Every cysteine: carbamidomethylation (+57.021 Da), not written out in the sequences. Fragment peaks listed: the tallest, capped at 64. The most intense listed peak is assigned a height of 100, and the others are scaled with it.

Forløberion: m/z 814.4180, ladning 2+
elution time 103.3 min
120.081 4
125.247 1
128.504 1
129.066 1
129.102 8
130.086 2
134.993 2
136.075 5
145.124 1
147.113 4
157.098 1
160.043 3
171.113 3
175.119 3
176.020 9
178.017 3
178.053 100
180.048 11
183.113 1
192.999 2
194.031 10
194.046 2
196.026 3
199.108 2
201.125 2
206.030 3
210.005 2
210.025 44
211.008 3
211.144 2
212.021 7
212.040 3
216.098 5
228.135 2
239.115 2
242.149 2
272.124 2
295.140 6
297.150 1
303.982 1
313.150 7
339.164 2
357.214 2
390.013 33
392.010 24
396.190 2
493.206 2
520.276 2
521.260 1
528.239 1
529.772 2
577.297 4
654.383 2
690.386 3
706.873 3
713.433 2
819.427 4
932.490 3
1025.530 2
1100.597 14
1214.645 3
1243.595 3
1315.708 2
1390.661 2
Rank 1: TNPTNPAIELGPEFK 0.99
Modifications: none | Formula: C73H114N18O24 | Backbone bonds with an ion: 9 of 14 | Neutral mass: 1626.821 Da
Ions assigned:
120.081 4 "immonium F"
125.247 1 "unassigned"
128.504 1 "unassigned"
129.066 1 "unassigned"
129.102 8 "y1-H2O"
130.086 2 "y1-NH3"
134.993 2 "unassigned"
136.075 5 "unassigned"
145.124 1 "unassigned"
147.113 4 "y1"
157.098 1 "unassigned"
160.043 3 "unassigned"
171.113 3 "unassigned"
175.119 3 "unassigned"
176.020 9 "unassigned"
178.017 3 "unassigned"
178.053 100 "unassigned"
180.048 11 "unassigned"
183.113 1 "unassigned"
192.999 2 "unassigned"
194.031 10 "unassigned"
194.046 2 "unassigned"
196.026 3 "unassigned"
199.108 2 "unassigned"
201.125 2 "unassigned"
206.030 3 "unassigned"
210.005 2 "unassigned"
210.025 44 "unassigned"
211.008 3 "unassigned"
211.144 2 "unassigned"
212.021 7 "unassigned"
212.040 3 "unassigned"
216.098 5 "b2"
228.135 2 "unassigned"
239.115 2 "unassigned"
242.149 2 "unassigned"
272.124 2 "unassigned"
295.140 6 "b3-H2O"
297.150 1 "unassigned"
303.982 1 "unassigned"
313.150 7 "b3"
339.164 2 "unassigned"
357.214 2 "unassigned"
390.013 33 "unassigned"
392.010 24 "unassigned"
396.190 2 "b4-H2O"
493.206 2 "unassigned"
520.276 2 "y4"
521.260 1 "unassigned"
528.239 1 "b5"
529.772 2 "unassigned"
577.297 4 "y5"
654.383 2 "unassigned"
690.386 3 "y6"
706.873 3 "y13(2+)"
713.433 2 "unassigned"
819.427 4 "y7"
932.490 3 "unassigned"
1025.530 2 "unassigned"
1100.597 14 "y10"
1214.645 3 "y11"
1243.595 3 "unassigned"
1315.708 2 "unassigned"
1390.661 2 "unassigned"

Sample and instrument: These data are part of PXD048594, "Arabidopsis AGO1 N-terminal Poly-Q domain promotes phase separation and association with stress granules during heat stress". The sample was prepared from Arabidopsis thaliana. Sample conditions: material: seedlings, GFP immunoprecipitate. Digestion was done with trypsin. The peptides were measured on Q Exactive Plus.